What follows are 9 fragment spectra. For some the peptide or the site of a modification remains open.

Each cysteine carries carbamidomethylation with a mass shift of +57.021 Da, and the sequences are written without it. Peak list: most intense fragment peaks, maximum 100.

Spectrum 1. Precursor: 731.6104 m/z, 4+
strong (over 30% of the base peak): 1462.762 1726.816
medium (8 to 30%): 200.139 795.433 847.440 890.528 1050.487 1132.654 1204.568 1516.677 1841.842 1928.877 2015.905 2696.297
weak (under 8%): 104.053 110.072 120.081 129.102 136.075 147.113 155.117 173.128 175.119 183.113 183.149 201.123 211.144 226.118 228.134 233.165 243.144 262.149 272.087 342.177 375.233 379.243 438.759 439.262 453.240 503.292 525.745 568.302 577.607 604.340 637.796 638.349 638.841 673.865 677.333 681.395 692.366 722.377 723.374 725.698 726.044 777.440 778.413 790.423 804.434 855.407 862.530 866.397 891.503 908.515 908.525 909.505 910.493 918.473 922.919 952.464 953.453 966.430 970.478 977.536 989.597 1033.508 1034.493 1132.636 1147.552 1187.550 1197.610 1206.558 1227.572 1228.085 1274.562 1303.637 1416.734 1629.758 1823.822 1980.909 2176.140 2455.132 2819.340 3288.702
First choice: NINKPLDISSDPLNQSHPSGMLCVMR
P(correct): 99%
Fragment ions:
m/z 104.053: immonium M
m/z 110.072: immonium H
m/z 173.128: int(IS-CO)
m/z 175.119: y1
m/z 183.113: int(IS-H2O)
m/z 183.149: int(PL-CO)
m/z 200.139: a2
m/z 201.123: int(IS)
m/z 211.144: int(PL)
m/z 228.134: b2
m/z 243.144: int(NK)
m/z 342.177: b3
m/z 453.240: b4-NH3
m/z 525.745: y9^2+
m/z 637.796: y11^2+
m/z 677.333: int(PLNQSH)
m/z 778.413: b7-NH3
m/z 795.433: b7
m/z 855.407: y15-NH3^2+
m/z 866.397: y7
m/z 908.525: b8
m/z 977.536: b9-H2O
m/z 1050.487: y9
m/z 1187.550: y10
m/z 1197.610: b11
m/z 1227.572: y22^2+
m/z 1516.677: y13
m/z 1629.758: y14
m/z 1726.816: y15
m/z 1823.822: y16-H2O
m/z 1841.842: y16
m/z 1928.877: y17
m/z 2015.905: y18
m/z 2696.297: y24

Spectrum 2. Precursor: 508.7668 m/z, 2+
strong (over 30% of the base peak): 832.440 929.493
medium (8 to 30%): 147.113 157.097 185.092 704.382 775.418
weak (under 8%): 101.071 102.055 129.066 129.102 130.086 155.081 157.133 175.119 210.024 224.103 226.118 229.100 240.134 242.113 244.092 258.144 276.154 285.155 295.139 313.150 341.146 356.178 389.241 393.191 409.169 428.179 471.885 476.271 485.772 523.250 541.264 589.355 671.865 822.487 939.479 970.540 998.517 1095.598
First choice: SPGADLSLEK
P(correct): 99%
Fragment ions:
m/z 101.071: int(GA-CO)
m/z 102.055: immonium E
m/z 129.066: int(GA)
m/z 129.102: y1-H2O
m/z 130.086: y1-NH3
m/z 147.113: y1
m/z 155.081: int(PG)
m/z 157.097: a2
m/z 185.092: b2
m/z 224.103: b3-H2O
m/z 226.118: int(PGA)
m/z 242.113: b3
m/z 244.092: int(GAD)
m/z 258.144: y2-H2O
m/z 276.154: y2
m/z 285.155: a4
m/z 295.139: b4-H2O
m/z 313.150: b4
m/z 341.146: int(PGAD)
m/z 389.241: y3
m/z 428.179: b5
m/z 476.271: y4
m/z 523.250: b6-H2O
m/z 541.264: b6
m/z 589.355: y5
m/z 704.382: y6
m/z 775.418: y7
m/z 832.440: y8
m/z 929.493: y9

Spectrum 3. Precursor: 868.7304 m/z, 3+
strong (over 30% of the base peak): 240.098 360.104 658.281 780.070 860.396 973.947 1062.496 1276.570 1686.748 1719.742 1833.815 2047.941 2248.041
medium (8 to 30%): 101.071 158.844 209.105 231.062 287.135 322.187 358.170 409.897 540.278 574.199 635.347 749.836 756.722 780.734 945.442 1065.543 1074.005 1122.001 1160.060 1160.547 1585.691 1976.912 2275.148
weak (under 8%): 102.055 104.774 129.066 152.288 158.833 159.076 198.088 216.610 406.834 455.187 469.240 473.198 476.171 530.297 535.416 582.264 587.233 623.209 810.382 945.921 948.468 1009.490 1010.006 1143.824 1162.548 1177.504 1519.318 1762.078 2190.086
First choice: (ac)-SQSQNAIFTSPTGEENLMNSNHR
P(correct): 90%
Fragment ions:
m/z 101.071: immonium Q
m/z 102.055: a1
m/z 240.098: b2-H2O
m/z 455.187: b4-H2O
m/z 473.198: b4
m/z 587.233: b5
m/z 658.281: b6
m/z 749.836: y13^2+
m/z 973.947: y17^2+
m/z 1009.490: y18^2+
m/z 1122.001: y20-NH3^2+
m/z 1585.691: y14
m/z 1686.748: y15
m/z 1833.815: y16

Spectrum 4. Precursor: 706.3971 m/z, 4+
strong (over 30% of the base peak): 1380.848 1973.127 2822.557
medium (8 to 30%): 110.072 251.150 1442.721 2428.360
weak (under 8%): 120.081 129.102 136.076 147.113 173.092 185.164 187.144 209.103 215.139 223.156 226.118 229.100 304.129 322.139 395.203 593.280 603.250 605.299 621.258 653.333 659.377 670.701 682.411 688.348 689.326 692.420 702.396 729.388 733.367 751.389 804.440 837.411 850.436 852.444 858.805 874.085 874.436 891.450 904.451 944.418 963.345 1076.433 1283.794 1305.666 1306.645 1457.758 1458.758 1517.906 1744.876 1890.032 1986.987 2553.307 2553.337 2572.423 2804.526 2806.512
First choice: HLGSPATSVPGMGLHPPGPPLARPILPR
P(correct): 60%
Fragment ions:
m/z 110.072: immonium H
m/z 173.092: int(AT)
m/z 223.156: a2
m/z 251.150: b2
m/z 395.203: b4
m/z 653.333: b14^2+
m/z 682.411: y13-NH3^2+
m/z 733.367: b8-H2O
m/z 850.436: b9
m/z 1283.794: y12
m/z 1305.666: b14
m/z 1380.848: y13
m/z 1442.721: b15
m/z 1517.906: y14
m/z 1973.127: y19
m/z 2428.360: y24
m/z 2572.423: y26
m/z 2822.557: prec

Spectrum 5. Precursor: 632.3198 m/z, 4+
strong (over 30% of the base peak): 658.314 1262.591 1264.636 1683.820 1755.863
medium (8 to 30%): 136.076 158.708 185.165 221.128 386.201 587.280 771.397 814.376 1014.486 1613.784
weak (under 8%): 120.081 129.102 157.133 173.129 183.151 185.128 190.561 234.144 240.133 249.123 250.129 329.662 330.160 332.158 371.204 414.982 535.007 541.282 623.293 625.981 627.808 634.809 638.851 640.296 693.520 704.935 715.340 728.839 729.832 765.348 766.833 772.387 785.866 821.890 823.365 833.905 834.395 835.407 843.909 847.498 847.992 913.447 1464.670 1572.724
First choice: SDGPFRDSDNKILPAAALASEHSK
P(correct): 90%
Fragment ions:
m/z 120.081: immonium F
m/z 129.102: y1-H2O
m/z 234.144: y2
m/z 240.133: int(PAA)
m/z 329.662: y6^2+
m/z 371.204: y3
m/z 386.201: y7^2+
m/z 541.282: y11^2+
m/z 587.280: y5
m/z 627.808: prec-H2O^4+
m/z 640.296: y6-H2O
m/z 658.314: y6
m/z 771.397: y7
m/z 833.905: b16-H2O^2+
m/z 834.395: b16-NH3^2+
m/z 1613.784: b15
m/z 1755.863: b17

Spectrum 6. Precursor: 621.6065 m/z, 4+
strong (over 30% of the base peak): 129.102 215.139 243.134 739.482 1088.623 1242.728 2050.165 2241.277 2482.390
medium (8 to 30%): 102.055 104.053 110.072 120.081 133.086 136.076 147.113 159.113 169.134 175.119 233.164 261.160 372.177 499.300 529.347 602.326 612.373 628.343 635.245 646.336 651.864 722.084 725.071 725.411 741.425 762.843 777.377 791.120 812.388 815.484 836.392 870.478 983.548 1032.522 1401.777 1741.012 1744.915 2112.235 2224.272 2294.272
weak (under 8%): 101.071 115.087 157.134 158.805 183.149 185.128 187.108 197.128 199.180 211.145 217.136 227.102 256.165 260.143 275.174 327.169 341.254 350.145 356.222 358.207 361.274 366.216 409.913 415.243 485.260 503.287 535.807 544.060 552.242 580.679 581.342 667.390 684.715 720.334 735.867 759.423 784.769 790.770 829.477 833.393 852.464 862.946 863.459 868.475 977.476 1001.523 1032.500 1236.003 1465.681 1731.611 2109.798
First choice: LEELMKPLKVVDPDHPLAALVR
P(correct): 99%
Fragment ions:
m/z 102.055: immonium E
m/z 104.053: immonium M
m/z 110.072: immonium H
m/z 157.134: int(LA-CO)
m/z 175.119: y1
m/z 183.149: int(PL-CO)
m/z 185.128: int(LA)
m/z 211.145: int(PL)
m/z 215.139: a2
m/z 243.134: b2
m/z 256.165: int(LAA)
m/z 260.143: int(MK)
m/z 341.254: int(LKV)
m/z 350.145: int(PDH)
m/z 372.177: b3
m/z 485.260: b4
m/z 529.347: y5
m/z 535.807: y10-H2O^2+
m/z 580.679: y16^3+
m/z 602.326: y11^2+
m/z 651.864: y12^2+
m/z 739.482: y7
m/z 790.770: y21^3+
m/z 1088.623: y10
m/z 1401.777: y13
m/z 1744.915: b15
m/z 2112.235: y19
m/z 2224.272: y20-NH3
m/z 2241.277: y20

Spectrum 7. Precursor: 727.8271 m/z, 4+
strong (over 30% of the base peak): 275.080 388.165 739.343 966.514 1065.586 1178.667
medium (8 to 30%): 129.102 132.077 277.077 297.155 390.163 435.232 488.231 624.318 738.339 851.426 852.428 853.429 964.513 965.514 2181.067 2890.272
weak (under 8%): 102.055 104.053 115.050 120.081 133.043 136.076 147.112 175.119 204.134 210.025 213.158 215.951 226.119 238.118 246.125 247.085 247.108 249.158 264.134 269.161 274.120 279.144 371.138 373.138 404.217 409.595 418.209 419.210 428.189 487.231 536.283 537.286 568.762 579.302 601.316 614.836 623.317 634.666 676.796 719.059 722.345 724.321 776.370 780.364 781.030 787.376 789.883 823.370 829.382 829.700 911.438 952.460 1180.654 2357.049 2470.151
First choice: QYMEEENYDKIISECSKEIDAEGK
P(correct): 90%
Fragment ions:
m/z 102.055: immonium E
m/z 104.053: immonium M
m/z 129.102: y1-H2O
m/z 133.043: immonium C(cam)
m/z 136.076: immonium Y
m/z 147.112: y1
m/z 204.134: y2
m/z 264.134: a2
m/z 274.120: b2-H2O
m/z 297.155: y8^3+
m/z 404.217: y4
m/z 568.762: y10^2+
m/z 676.796: y12^2+
m/z 724.321: y13-H2O^2+
m/z 789.883: y14^2+
m/z 829.382: y21^3+
m/z 911.438: y16^2+
m/z 2357.049: y20

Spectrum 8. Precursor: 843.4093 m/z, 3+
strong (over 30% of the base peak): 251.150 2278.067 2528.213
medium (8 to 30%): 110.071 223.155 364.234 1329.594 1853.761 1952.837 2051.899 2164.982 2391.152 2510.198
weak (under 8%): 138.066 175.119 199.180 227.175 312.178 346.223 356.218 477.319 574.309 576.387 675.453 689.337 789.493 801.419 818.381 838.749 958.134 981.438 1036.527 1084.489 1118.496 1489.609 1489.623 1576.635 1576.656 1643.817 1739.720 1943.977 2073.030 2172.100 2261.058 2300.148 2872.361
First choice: HLILVVNYSCPNHYEDYVHR
P(correct): 99%
Fragment ions:
m/z 110.071: immonium H
m/z 175.119: y1
m/z 199.180: int(LI-CO)
m/z 223.155: a2
m/z 227.175: int(LI)
m/z 251.150: b2
m/z 312.178: y2
m/z 346.223: b3-H2O
m/z 364.234: b3
m/z 477.319: b4
m/z 574.309: y4
m/z 576.387: b5
m/z 675.453: b6
m/z 689.337: y5
m/z 789.493: b7
m/z 818.381: y6
m/z 981.438: y7
m/z 1118.496: y8
m/z 1329.594: y10
m/z 1489.623: y11
m/z 1576.656: y12
m/z 1739.720: y13
m/z 1853.761: y14
m/z 1952.837: y15
m/z 2051.899: y16
m/z 2164.982: y17
m/z 2261.058: y18-NH3
m/z 2278.067: y18
m/z 2391.152: y19
m/z 2528.213: prec

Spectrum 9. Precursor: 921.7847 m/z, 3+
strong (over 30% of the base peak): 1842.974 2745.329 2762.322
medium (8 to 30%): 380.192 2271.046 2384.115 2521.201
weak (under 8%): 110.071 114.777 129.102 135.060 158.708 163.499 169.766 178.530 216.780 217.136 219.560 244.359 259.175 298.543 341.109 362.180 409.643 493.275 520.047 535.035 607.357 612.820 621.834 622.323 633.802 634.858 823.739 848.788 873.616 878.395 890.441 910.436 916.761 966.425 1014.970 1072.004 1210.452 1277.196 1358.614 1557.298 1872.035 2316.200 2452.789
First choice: ELHIEIVSSPHYSTNGNYDGVLYR
P(correct): 90%
Fragment ions:
m/z 110.071: immonium H
m/z 362.180: b3-H2O
m/z 380.192: b3
m/z 493.275: b4
m/z 607.357: y5
m/z 612.820: b11-H2O^2+
m/z 621.834: b11^2+
m/z 622.323: b5
m/z 878.395: y15^2+
m/z 1014.970: y18^2+
m/z 1358.614: y12
m/z 2271.046: y20
m/z 2384.115: y21
m/z 2521.201: y22

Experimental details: The material is from Homo sapiens. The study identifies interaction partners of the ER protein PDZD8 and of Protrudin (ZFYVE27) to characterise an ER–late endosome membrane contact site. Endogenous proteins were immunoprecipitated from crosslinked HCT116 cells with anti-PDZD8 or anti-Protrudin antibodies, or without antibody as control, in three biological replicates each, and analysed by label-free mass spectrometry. DSP-crosslinked HCT116 lysates; antibody pull-down on protein G magnetic beads, on-column trypsin digestion, C18 StageTips; 50 cm PepMap column, 140 min gradient, Q Exactive Plus, data-dependent top-10 HCD; MaxQuant/Andromeda peak lists. Digestion protease: trypsin. Measured on Q Exactive Plus. The software merged each recognised isotope cluster into one peak at charge 1.